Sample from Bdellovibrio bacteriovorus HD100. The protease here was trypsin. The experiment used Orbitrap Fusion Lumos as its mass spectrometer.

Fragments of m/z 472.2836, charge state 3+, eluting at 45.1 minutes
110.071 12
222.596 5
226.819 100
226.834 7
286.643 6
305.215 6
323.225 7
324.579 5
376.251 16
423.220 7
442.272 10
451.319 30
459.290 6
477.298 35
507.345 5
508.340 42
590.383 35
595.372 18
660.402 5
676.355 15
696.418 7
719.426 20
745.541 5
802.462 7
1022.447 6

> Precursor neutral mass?
1413.829 Da, the result of (m/z minus 1.00728) times 3.

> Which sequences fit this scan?
(tmtpro)-ATLETSGK(tmtpro)
Assignment confidence: firm
Alternatives: none found

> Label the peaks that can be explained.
[(305.215, "whole tag"), (376.251, "b1"), (451.319, "y1"), (459.290, "b2-H2O"), (477.298, "b2"), (508.340, "y2"), (590.383, "b3"), (595.372, "y3"), (696.418, "y4"), (719.426, "b4"), (802.462, "b5-H2O")]

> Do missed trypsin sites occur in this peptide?
There are none.